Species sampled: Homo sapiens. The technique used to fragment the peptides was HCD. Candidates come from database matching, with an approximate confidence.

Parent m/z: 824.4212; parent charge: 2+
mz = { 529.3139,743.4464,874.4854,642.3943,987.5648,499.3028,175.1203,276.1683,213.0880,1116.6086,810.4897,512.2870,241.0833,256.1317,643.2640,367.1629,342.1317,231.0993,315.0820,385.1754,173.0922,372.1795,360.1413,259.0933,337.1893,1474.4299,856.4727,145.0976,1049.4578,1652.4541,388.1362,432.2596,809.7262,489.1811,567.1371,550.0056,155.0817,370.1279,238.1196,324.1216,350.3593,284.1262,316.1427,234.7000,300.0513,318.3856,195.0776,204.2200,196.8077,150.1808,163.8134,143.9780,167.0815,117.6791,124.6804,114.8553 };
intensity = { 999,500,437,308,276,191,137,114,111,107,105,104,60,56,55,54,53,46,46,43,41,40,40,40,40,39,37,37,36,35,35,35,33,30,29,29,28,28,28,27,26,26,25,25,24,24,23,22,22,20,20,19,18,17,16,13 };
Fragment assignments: 145.0976 is a(2), 155.0817 is b(2)-H2O, 173.0922 is b(2), 175.1203 is y(1), 213.0880 is internal-TE-H2O, 231.0993 is internal-TE, 241.0833 is internal-EE-H2O, 256.1317 is b(3)-H2O, 259.0933 is internal-EE, 276.1683 is y(2), 342.1317 is internal-TEE-H2O, 360.1413 is internal-TEE, 370.1279 is internal-EEE-H2O, 372.1795 is internal-EEL, 385.1754 is b(4)-H2O, 388.1362 is internal-EEE, 432.2596 is y(4), 512.2870 is y(5)-NH3, 529.3139 is y(5), 642.3943 is y(6), 643.2640 is b(6)-H2O, 743.4464 is y(7), 856.4727 is y(8)-H2O, 874.4854 is y(8), 987.5648 is y(9), 1116.6086 is y(10)
Match: TATEEELMTLPGVTR (secure)
Modifications: none; Precursor mass error: +5.6 ppm; Source protein: Endonuclease/exonuclease/phosphatase family domain-containing protein 1 (EEPD1, Q7L9B9); Position in protein: 44-58; Residues the ladder does not order: T1-A2, T3-E5, G12-V13